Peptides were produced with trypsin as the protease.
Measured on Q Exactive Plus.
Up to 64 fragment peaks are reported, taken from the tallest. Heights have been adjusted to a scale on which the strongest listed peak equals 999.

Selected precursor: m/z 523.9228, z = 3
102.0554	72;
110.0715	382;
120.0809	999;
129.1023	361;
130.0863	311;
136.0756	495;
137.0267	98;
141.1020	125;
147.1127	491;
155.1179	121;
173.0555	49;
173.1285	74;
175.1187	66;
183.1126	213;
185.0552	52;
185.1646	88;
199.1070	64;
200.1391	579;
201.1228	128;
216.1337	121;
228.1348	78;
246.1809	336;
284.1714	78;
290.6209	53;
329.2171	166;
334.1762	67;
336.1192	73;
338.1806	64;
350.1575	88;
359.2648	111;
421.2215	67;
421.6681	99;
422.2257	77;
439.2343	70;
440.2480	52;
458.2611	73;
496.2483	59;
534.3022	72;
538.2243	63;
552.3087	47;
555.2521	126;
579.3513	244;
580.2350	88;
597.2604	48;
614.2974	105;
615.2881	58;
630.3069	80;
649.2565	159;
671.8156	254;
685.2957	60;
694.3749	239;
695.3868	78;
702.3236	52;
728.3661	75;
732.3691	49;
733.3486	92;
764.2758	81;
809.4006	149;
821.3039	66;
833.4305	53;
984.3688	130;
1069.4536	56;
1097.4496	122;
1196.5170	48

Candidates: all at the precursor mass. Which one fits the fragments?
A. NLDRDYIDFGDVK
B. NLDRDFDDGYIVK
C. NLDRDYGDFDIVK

B. Matched b and y ions per candidate: 6 for A, 10 for B and 7 for C.

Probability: 99%
Peak identities: {"120.0809": "Imm-F", "129.1023": "y1-H2O+", "130.0863": "y1-NH3+", "136.0756": "Imm-Y", "147.1127": "y1+", "173.0555": "internal DG", "200.1391": "a2+", "228.1348": "b2+", "246.1809": "y2+", "334.1762": "internal GYI", "336.1192": "internal DGY", "359.2648": "y3+", "579.3513": "y5+", "597.2604": "b5-NH3+", "614.2974": "b5+", "671.8156": "y11++", "694.3749": "y6+", "728.3661": "y12++", "809.4006": "y7+"}